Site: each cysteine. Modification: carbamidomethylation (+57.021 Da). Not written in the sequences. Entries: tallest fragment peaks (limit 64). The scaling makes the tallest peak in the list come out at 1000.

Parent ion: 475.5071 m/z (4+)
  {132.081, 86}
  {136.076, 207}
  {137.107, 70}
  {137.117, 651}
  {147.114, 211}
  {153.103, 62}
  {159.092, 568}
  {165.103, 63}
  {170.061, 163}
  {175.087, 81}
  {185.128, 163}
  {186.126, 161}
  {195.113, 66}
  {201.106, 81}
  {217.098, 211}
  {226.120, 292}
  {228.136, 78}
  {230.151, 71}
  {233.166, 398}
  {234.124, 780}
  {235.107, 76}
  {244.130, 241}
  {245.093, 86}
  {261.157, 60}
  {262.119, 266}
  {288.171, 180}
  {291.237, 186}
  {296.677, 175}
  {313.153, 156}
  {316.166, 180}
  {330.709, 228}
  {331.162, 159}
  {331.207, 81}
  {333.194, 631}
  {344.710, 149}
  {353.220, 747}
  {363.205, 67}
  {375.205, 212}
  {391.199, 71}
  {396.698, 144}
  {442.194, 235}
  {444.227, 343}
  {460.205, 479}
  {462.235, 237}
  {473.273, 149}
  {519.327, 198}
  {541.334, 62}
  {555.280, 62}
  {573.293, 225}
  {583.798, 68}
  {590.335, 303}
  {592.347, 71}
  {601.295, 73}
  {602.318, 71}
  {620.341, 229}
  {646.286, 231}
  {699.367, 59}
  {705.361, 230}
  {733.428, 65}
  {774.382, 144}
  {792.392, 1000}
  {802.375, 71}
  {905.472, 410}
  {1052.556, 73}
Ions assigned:
m/z 147.114: y1
m/z 333.194: y2
m/z 462.235: y3
m/z 590.335: y4
m/z 705.361: y5
m/z 792.392: y6
m/z 396.698: y6^2
m/z 905.472: y7
m/z 1052.556: y8
m/z 583.798: y9^2
m/z 230.151: b2
m/z 473.273: b4
m/z 620.341: b5
m/z 733.428: b6
m/z 316.166: y2-NH3
m/z 444.227: y3-H2O
m/z 774.382: y6-H2O
m/z 228.136: b4-H2O^2
m/z 592.347: a5
m/z 313.153: SDK-H2O internal
m/z 331.162: SDK internal
m/z 375.205: FIN internal
m/z 391.199: KDF internal
m/z 460.205: SDKE internal
m/z 159.092: imm. W
Ranked matches:
1) TKKDFINFISDKEWK (0.99)
Monoisotopic mass: 1897.9938 Da
Bond coverage: 12 of 14
Source protein: Thioredoxin-related transmembrane protein 1 (TMX1, Q9H3N1)
Position in protein: 119-133
Taxon: Homo sapiens
Order not fixed by the main ion series: T1-K2, K3-D4

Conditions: This sample is of Homo sapiens origin. Sample conditions: material: cultured colon cancer cells; method: Q Exactive LC-MS/MS. Protease used: trypsin. Peptides were fragmented with HCD.